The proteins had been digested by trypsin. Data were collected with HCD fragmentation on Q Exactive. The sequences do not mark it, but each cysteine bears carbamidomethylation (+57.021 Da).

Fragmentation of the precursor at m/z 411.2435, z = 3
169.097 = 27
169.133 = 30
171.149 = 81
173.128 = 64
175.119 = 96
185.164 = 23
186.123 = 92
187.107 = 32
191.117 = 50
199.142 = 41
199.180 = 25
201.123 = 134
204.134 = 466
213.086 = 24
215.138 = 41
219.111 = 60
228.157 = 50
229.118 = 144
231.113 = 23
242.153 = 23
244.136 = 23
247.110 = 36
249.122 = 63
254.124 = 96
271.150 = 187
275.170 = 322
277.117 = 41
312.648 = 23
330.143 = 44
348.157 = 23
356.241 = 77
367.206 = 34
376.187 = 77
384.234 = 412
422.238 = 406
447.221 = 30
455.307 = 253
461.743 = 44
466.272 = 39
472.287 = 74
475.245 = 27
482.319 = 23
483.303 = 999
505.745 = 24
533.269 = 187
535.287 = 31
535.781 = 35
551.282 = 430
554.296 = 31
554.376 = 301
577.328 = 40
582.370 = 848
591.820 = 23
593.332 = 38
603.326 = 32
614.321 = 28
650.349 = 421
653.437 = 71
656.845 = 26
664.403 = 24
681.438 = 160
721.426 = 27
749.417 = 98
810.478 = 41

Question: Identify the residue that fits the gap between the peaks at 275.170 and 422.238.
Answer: Difference 147.068, in line with phenylalanine (F) (residue mass 147.068).

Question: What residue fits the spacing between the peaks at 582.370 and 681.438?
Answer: Peak-to-peak difference 99.068; matches valine (V), residue mass 99.068.

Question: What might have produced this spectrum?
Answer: NRLVVVEFAGK
Confidence: 99%

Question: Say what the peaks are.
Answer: 204.134 y2 +GK, 275.170 y3 +A, 422.238 y4 +F, 551.282 y5 +E, 650.349 y6 +V, 749.417 y7 +V, 271.150 b2 +NR, 384.234 b3 +L, 483.303 b4 +V, 242.153 b4++, 582.370 b5 +V, 681.438 b6 +V, 810.478 b7 +E, 186.123 y2-H2O, 187.107 y2-NH3, 533.269 y5-H2O, 472.287 y9-H2O++, 254.124 b2-NH3, 367.206 b3-NH3, 466.272 b4-NH3, 356.241 a3, 455.307 a4, 554.376 a5, 171.149 int. VV-CO, 191.117 int. FA-CO, 199.142 int. VV, 201.123 int. VE-CO, 219.111 int. FA, 229.118 int. VE, 249.122 int. EF-CO, 277.117 int. EF, 330.143 int. EFA-H2O, 348.157 int. EFA, 376.187 int. VEF, 447.221 int. VEFA

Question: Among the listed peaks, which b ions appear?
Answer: b2, b3, b4, b5, b6 and b7.

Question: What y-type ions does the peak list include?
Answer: y2, y3, y4, y5, y6 and y7.

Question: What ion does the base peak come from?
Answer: That's b4 at m/z 483.303, in other words the first 4 residues (NRLV), charge 1+.